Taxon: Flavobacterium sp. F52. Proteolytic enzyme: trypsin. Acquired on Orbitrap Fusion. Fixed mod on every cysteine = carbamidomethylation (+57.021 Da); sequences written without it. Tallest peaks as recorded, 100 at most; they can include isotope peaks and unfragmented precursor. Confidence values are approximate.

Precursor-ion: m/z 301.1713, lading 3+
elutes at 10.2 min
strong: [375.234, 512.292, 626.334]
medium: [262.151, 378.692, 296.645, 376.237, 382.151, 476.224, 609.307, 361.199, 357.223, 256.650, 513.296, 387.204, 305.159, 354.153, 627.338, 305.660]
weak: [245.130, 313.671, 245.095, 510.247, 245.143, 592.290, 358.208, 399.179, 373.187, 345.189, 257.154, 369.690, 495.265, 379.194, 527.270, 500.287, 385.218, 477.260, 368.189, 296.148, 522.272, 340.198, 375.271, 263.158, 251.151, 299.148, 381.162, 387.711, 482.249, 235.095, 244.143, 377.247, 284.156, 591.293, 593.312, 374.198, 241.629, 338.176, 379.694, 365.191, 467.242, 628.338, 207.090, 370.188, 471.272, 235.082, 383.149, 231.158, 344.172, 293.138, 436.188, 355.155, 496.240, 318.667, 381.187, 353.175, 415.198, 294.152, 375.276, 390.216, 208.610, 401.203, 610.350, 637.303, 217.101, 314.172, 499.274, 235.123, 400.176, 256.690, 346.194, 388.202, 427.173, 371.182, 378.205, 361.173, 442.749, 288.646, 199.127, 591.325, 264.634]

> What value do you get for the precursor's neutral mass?
900.492 Da, found by subtracting 1.00728 from the m/z and multiplying the difference by 3.

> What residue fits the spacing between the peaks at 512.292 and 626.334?
The two peaks differ by 114.042; this matches asparagine (N), residue mass 114.043.

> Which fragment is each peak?
262.15 is y2, 375.23 is y3, 512.29 is y4, 256.65 is y4++, 626.33 is y5, 313.67 is y5++, 387.20 is y6++, 390.22 is b3, 527.27 is b4, 244.14 is y2-H2O, 357.22 is y3-H2O, 358.21 is y3-NH3, 495.27 is y4-NH3, 609.31 is y5-NH3, 305.16 is y5-NH3++, 378.21 is y6-H2O++, 378.69 is y6-NH3++, 373.19 is b3-NH3, 510.25 is b4-NH3, 499.27 is a4, 251.15 is internal-HL, 365.19 is internal-NHL, 399.18 is internal-FNH, 257.15 is y4++ isotope, 305.66 is y5-NH3++ isotope, 314.17 is y5++ isotope, 376.24 is y3 isotope, 379.19 is y6-NH3++ isotope, 379.69 is y6-NH3++ 2nd isotope, 513.30 is y4 isotope, 627.34 is y5 isotope, 628.34 is y5 2nd isotope

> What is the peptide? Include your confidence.
KFNHLSR
Est. probability: 99%
Runners-up: none close

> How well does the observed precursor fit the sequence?
m/z (calc) = 301.1716; error = -1.0 ppm.

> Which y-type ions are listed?
y2, y3, y4, y5 and y6.